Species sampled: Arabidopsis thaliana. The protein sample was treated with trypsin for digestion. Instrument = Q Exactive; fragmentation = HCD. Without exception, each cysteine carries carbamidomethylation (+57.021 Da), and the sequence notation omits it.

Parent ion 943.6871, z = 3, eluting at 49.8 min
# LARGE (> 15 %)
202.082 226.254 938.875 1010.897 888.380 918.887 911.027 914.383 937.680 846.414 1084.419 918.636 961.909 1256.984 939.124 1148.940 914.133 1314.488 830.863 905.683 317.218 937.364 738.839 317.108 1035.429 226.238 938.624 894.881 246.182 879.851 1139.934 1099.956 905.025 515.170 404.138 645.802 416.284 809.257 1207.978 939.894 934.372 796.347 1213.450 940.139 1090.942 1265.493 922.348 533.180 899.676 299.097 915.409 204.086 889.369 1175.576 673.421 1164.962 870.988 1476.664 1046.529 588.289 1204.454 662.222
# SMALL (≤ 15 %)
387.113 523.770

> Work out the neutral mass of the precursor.
2828.039 Da, calculated as (m/z − 1.00728) × 3.

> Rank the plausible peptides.
NSDSEEM(ox)FDS(ph)DGEDEEEDKEVAVK
P(correct): 0.99

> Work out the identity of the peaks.
b2 = 202.08, y2 = 246.18, b3-H2O = 299.10, b3 = 317.11, y3 = 317.22, b4-NH3 = 387.11, b4 = 404.14, y4 = 416.28, b5-H2O = 515.17, y9++ = 523.77, b5 = 533.18, y10++ = 588.29, y11++ = 645.80, b6 = 662.22, y6 = 673.42, y13++ = 738.84, y14++ = 796.35, b7 = 809.26, y15-H3PO4++ = 830.86, y15++ = 879.85, y16-H3PO4++ = 888.38, prec-H3PO4+++ = 911.03, prec-CH4SO+++ = 922.35, y16++ = 937.36, prec-H2O+++ = 937.68, y17-H3PO4++ = 961.91, y17++ = 1010.90, y18-H3PO4++ = 1035.43, y9 = 1046.53, y18++ = 1084.42, y19-H3PO4++ = 1099.96, y19-H2O++ = 1139.93, y19++ = 1148.94, y10 = 1175.58, y20-H2O++ = 1204.45, y21-H3PO4++ = 1207.98, y20++ = 1213.45, y21++ = 1256.98, y22-H3PO4++ = 1265.49, y22++ = 1314.49, y13 = 1476.66

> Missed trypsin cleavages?
Missed after K19; count 1.

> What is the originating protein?
(thale cress) hypothetical protein (AT9943_LOCUS15017, A0A7G2EVP2), residues 257 to 280 (shared; other genes: 4).